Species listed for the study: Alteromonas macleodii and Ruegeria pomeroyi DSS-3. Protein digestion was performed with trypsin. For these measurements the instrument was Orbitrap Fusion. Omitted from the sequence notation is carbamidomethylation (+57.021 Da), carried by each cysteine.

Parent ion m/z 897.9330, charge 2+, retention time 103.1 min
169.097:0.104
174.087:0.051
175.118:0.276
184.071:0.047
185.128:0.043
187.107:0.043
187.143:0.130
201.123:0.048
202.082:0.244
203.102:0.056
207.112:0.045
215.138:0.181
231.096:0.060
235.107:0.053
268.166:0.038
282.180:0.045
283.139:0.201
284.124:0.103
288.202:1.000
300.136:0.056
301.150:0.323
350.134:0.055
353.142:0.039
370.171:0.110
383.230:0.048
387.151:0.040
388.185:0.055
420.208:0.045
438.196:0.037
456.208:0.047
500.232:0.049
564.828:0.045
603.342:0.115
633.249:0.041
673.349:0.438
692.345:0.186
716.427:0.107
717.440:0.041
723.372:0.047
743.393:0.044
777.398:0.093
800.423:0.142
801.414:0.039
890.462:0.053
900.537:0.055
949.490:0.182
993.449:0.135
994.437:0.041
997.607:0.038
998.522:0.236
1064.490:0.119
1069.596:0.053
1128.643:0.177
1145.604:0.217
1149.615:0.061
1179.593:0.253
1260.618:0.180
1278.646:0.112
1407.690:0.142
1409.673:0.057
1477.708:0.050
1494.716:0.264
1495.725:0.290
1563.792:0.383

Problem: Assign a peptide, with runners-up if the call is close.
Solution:
1. NSVSFDFTPGPGSVDIR (confidence 0.99)

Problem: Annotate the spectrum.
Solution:
y(1) 175.118
y(2) 288.202
y(8) 800.423
y(10) 998.522
y(11) 1145.604
y(12) 1260.618
y(13) 1407.690
y(14) 1494.716
b(2) 202.082
b(3) 301.150
b(4) 388.185
b(2)-H2O 184.071
b(3)-H2O 283.139
b(3)-NH3 284.124
b(4)-H2O 370.171
b(6)-NH3 633.249
a(2) 174.087
internal-SV-H2O 169.097
internal-SV 187.107
internal-SF-CO 207.112
internal-SF 235.107
internal-SFD 350.134
internal-PGSVD 456.208
y(14)+i 1495.725
Apparently also in the isolation window: TESSLVTEYLPGVSDAK/2 at m/z 898.45, with b(2) 231.096, y(4) 420.208, y(7) 673.349, y(11) 1179.593, y(12) 1278.646